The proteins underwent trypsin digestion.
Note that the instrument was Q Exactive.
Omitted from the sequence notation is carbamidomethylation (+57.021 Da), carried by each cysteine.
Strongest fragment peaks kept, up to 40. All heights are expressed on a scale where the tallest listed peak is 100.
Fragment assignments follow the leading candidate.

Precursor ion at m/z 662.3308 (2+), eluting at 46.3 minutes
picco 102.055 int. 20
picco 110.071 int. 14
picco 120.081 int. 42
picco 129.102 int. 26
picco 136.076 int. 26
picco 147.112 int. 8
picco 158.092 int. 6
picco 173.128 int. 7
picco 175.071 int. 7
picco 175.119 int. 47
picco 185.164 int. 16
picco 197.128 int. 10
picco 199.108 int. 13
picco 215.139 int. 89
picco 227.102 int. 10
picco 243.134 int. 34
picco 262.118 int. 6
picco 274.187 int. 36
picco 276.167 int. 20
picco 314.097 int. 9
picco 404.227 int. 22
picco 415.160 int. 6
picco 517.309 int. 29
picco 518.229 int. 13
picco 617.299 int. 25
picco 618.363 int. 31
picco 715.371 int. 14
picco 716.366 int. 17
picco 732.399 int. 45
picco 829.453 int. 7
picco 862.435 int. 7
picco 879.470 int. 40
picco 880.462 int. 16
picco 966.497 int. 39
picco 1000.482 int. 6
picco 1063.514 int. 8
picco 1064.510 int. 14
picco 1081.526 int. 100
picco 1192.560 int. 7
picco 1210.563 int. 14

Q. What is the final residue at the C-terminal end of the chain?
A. Arginine, i.e. R.

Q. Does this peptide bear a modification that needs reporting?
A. Yes, it has deamidation on N3.

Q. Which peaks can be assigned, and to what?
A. y1+ 175.119; y2+ 276.167; y3+ 404.227; y4+ 517.309; y5+ 618.363; y6+ 732.399; y7+ 879.470; y8+ 966.497; y9+ 1081.526; y10+ 1210.563; b2+ 243.134; y1-NH3+ 158.092; y6-NH3+ 715.371; y7-NH3+ 862.435; y9-H2O+ 1063.514; y9-NH3+ 1064.510; y10-H2O+ 1192.560; a2+ 215.139; int. FN 262.118; immonium E 102.055; immonium F 120.081

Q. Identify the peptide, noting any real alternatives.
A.
1) LEN[Deamidated]SFNTLQTR (confidence 99%)

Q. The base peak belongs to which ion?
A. The peak at m/z 1081.526 is y9+: the last 9 residues (NSFNTLQTR), charge 1+.

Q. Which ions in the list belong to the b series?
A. b2.